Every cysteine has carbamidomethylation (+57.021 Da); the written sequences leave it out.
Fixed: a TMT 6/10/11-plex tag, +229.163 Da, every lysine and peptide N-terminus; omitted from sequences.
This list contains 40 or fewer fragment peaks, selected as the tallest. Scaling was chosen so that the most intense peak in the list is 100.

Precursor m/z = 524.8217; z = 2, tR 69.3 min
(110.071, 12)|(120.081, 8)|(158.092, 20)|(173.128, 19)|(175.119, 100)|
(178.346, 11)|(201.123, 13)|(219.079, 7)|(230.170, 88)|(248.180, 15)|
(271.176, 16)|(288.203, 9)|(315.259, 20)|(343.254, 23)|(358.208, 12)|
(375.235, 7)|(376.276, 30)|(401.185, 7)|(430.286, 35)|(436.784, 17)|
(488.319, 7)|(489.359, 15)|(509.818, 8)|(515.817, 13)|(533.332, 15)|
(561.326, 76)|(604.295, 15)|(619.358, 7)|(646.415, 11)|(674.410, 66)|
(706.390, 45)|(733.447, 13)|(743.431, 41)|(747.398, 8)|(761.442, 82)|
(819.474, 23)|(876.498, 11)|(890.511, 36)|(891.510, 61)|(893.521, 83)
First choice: LSMLSIR
Confidence in the match: more likely than not
Close rivals: LSMLSLR, less likely
The sequence fits with Ile and with Leu.
Measured neutral mass: 1047.629 Da
Assignments (first sequence): 175.119: y_1 | 230.170: tag ion | 761.442: b_5 | 561.326: b_3 | 674.410: b_4 | 706.390: y_6 | 743.431: b_5-H2O | 430.286: b_2 | 343.254: b_1 | 315.259: a_1 | 158.092: y_1-NH3 | 173.128: LS-CO internal | 271.176: y_2-NH3 | 533.332: a_3 | 515.817: parent-H2O²⁺ | 201.123: LS internal | 733.447: a_5 | 358.208: y_3-NH3 | 646.415: a_4 | 288.203: y_2 | 219.079: SM internal | 619.358: y_5 | 375.235: y_3 | 488.319: y_4

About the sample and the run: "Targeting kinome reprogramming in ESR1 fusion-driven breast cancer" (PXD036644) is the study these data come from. The study's record names Homo sapiens and Mus musculus. Sample conditions: material: patient-derived xenograft tumor; clinical group: ER-positive breast cancer; fraction: 04. Protease: trypsin. Instrument used: LTQ Orbitrap. Fragmentation used: HCD.